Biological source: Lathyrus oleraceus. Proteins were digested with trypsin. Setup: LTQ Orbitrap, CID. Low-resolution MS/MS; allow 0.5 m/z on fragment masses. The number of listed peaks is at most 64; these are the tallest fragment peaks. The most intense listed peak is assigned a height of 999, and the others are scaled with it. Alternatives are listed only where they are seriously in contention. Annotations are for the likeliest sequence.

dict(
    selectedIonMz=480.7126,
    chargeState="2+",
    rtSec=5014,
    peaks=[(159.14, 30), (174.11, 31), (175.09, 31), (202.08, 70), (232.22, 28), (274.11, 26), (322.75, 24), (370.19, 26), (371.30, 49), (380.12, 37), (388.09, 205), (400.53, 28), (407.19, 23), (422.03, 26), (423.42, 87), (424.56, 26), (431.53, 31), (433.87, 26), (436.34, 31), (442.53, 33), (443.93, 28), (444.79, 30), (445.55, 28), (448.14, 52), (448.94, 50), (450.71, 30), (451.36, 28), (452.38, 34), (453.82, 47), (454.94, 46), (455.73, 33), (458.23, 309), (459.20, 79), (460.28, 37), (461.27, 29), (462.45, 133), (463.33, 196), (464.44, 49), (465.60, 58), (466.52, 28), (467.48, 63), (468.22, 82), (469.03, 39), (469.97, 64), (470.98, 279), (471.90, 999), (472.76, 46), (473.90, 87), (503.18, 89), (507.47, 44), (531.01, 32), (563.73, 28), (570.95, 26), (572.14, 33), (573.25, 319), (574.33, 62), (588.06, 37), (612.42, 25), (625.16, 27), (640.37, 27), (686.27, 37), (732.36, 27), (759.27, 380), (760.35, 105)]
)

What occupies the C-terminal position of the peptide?
Arginine (R).

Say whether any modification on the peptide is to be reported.
Modifications to report: none.

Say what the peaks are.
- y_1 +R, 175.09
- y_2 +G, 232.22
- y_4 +PE, 458.23
- y_5 +D, 573.25
- y_6 +W, 759.27
- b_2 +NS, 202.08
- b_3 +W, 388.09
- b_4 +D, 503.18
- b_3-H2O, 370.19
- a_2, 174.11
- prec-H2O 2+, 471.90
- W immonium, 159.14
- y_4 M+1, 459.20
- y_5 M+1, 574.33
- y_6 M+1, 760.35

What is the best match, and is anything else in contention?
NSWDPEGR
Confidence in the match: high, 99%